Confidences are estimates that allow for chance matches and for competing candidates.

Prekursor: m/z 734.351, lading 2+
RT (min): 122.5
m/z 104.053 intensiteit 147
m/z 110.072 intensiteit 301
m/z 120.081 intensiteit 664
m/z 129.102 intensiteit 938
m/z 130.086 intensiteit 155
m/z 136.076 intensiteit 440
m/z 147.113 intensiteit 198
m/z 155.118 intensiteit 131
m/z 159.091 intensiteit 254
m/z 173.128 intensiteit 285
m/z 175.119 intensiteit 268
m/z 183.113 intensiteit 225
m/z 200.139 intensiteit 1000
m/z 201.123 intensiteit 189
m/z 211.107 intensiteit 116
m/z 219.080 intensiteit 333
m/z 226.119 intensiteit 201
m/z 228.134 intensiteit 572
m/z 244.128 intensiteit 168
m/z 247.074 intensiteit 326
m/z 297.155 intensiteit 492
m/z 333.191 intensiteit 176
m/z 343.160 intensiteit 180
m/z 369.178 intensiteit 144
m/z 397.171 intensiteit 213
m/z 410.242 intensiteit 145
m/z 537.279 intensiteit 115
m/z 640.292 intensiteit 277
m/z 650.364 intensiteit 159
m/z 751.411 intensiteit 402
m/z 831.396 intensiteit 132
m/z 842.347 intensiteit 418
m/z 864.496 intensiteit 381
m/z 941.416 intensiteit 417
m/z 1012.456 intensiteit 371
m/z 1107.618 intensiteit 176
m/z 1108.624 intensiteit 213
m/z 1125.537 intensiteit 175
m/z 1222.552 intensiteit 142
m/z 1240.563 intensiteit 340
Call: NLS[+27.9949]LAVSDC[+57.0215]FWK - 90%
PTMs: formylation on S3 and carbamidomethylation on C9; Share of listed intensity explained: 53%; Cleavages seen: 8 of 11; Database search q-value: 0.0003; Protein: Dynamin-like GTPase OPA1, mitochondrial (Opa1, P58281); Protein's organism: Mus musculus; Order not shown by the fragments: N1-L2, S7-D8, C9-F10
Identified fragments:
imm(F) 120.081
y1-H2O+ 129.102
y1-NH3+ 130.086
y1+ 147.113
imm(W) 159.091
a2+ 200.139
b2-NH3+ 211.107
b2+ 228.134
y2+ 333.191
b3+ 343.160
y4+ 640.292
y6+ 842.347
y7+ 941.416
y8+ 1012.456
y9+ 1125.537
y10-H2O+ 1222.552
y10+ 1240.563

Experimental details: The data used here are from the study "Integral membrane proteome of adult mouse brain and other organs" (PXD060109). Species: Mus musculus. Experimental condition: genotype: wild type; material: heart; extract: integral membrane fraction (carbonate-extracted); time: adult. The proteins underwent trypsin digestion.